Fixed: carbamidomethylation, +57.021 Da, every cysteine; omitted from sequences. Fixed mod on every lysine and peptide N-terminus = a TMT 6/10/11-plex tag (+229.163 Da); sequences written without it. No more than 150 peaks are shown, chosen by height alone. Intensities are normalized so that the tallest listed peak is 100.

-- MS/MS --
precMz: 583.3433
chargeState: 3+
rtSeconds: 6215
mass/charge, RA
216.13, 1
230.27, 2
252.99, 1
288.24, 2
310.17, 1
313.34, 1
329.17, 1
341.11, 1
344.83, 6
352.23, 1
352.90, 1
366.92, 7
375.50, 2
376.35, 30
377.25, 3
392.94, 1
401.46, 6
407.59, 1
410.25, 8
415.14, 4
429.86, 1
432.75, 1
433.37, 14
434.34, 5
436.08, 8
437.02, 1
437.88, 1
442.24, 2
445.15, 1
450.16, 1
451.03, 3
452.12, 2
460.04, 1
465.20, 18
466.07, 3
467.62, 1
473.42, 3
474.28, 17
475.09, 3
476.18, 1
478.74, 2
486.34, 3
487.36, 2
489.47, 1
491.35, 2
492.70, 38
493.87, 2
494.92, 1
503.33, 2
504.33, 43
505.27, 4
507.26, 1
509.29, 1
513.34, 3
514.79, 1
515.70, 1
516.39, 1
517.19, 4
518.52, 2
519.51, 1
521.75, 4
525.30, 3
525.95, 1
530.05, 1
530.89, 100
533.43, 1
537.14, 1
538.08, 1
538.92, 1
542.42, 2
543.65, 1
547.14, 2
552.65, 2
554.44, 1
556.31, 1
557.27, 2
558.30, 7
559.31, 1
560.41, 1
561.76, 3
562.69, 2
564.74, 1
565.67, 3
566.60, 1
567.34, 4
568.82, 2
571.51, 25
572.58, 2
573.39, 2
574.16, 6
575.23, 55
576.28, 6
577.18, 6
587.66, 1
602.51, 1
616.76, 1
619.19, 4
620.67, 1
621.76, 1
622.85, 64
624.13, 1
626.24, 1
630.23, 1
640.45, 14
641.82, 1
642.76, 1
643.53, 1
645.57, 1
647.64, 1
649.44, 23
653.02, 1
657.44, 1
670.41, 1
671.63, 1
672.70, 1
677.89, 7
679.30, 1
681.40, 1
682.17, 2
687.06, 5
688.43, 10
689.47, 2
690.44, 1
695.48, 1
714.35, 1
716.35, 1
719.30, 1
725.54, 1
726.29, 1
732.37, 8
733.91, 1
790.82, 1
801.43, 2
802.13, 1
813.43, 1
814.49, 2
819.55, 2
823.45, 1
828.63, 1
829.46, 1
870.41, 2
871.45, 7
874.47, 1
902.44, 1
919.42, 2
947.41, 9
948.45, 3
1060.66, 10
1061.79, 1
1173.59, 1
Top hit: CTQISQLIAQK
Posterior probability: 99%
Other possibilities: none
Modified residues: only the fixed ones | Monoisotopic mass: 1747.0068 Da | Error: +0.7 ppm | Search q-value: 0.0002 | Protein: Aminoacyl-histidine dipeptidase (PAPYR_5756, A0ABQ8UM35) | Location: 30-40 | Protein's organism: Paratrimastix pyriformis
Peaks accounted for: 376.35 = y1 | 504.33 = y2 | 575.23 = y3 | 288.24 = y3(2+) | 688.43 = y4 | 344.83 = y4(2+) | 619.19 = b3 | 732.37 = b4 | 819.55 = b5 | 410.25 = b5(2+) | 947.41 = b6 | 474.28 = b6(2+) | 1060.66 = b7 | 530.89 = b7(2+) | 622.85 = b9(2+) | 687.06 = b10(2+) | 486.34 = y2-H2O | 558.30 = y3-NH3 | 465.20 = y6(2+) or b6-H2O(2+) | 377.25 = y1+i | 505.27 = y2+i | 559.31 = y3-NH3+i | 576.28 = y3+i | 689.47 = y4+i | 948.45 = b6+i | 1061.79 = b7+i

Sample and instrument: Species: Paratrimastix pyriformis. Recorded for this sample: material: cells; tmt channels: differential centrifugation subcellular fractions (LOPIT). The digesting enzyme was trypsin. The fragmentation method was CID, and the measurements were made on Orbitrap Fusion. MS2 resolution: low (0.5 m/z tolerance).